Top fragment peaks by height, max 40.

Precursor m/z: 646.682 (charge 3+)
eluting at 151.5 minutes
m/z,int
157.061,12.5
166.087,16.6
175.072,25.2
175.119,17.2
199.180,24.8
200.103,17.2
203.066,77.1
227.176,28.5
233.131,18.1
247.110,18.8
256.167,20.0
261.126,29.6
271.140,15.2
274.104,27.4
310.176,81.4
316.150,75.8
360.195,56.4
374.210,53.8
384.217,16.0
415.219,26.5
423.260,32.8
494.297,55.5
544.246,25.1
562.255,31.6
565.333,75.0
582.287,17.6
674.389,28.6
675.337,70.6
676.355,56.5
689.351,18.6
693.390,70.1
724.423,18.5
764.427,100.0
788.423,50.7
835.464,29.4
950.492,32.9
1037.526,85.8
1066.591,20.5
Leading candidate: SDLVM[Oxidation]LLISDAAQAALYK
Probability correct: 99%
Competing matches: none in contention
Calculated mass: 1937.0180 Da; Intensity explained: 86%; Bonds covered: 15 of 17; Protein: Ketol-acid reductoisomerase, chloroplastic (THAPSDRAFT_23228, B8C486); Location: 143-160; Stretches of unproven order: S1-D2, Y17-K18
Marked peaks: 175.072 is a2, 199.180 is internal-LL-CO, 200.103 is internal-AQ, 203.066 is b2, 227.176 is internal-LL, 233.131 is internal-M[Oxidation]L-CO, 247.110 is internal-VM[Oxidation], 256.167 is internal-AAL, 261.126 is internal-M[Oxidation]L, 271.140 is internal-AAQ, 274.104 is internal-SDA, 310.176 is y2, 316.150 is b3, 360.195 is internal-LVM[Oxidation], 374.210 is internal-M[Oxidation]LL, 415.219 is b4, 423.260 is y3, 494.297 is y4, 544.246 is b5-H2O, 562.255 is b5, 565.333 is y5, 675.337 is b6, 693.390 is y6, 724.423 is b7-CH4SO, 764.427 is y7, 788.423 is b7, 835.464 is y8, 950.492 is y9, 1037.526 is y10

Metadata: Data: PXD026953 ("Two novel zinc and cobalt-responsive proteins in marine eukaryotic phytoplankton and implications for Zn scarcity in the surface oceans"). Recorded for this sample: organism: Thalassiosira pseudonana; strain: CCMP1335; material: whole cells; treatment: cobalt added (no zinc); time: log phase; medium: EDTA-buffered trace metal seawater medium. Digestion of the proteins employed trypsin. For these measurements the instrument was Q Exactive.